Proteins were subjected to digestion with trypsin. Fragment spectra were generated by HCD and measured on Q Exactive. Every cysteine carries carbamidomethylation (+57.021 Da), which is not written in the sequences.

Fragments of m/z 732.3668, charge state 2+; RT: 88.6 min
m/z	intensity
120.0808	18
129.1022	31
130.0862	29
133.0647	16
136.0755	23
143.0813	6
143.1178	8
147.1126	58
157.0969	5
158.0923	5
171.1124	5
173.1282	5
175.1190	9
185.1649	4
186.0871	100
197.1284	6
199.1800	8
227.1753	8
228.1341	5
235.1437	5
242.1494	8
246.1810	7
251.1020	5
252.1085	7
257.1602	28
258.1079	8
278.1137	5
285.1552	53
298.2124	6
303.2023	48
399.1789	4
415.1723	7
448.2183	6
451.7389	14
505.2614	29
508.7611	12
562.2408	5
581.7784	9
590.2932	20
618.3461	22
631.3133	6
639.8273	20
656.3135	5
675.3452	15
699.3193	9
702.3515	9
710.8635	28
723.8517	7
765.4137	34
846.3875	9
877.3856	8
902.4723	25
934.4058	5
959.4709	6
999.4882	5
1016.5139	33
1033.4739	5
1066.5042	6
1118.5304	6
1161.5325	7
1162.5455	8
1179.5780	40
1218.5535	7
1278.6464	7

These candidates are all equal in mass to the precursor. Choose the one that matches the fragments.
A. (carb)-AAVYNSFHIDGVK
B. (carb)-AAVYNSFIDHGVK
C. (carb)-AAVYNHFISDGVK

C

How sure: probable
Annotation:
147.1126: y1
246.1810: y2
303.2023: y3
505.2614: y5
618.3461: y6
765.4137: y7
902.4723: y8
451.7389: y8++
1016.5139: y9
508.7611: y9++
1179.5780: y10
590.2932: y10++
1278.6464: y11
639.8273: y11++
675.3452: y12++
186.0871: b2
285.1552: b3
448.2183: b4
699.3193: b6
846.3875: b7
959.4709: b8
1161.5325: b10
1218.5535: b11
129.1022: y1-H2O
130.0862: y1-NH3
999.4882: y9-NH3
1162.5455: y10-NH3
581.7784: y10-NH3++
631.3133: y11-NH3++
158.0923: a2
257.1602: a3
723.8517: precursor-NH3++
143.1178: int AV-CO
157.0969: int GV
171.1124: int AV
252.1085: int NH
278.1137: int YN
399.1789: int NHF
415.1723: int YNH
562.2408: int YNHF
120.0808: imm. F
136.0755: imm. Y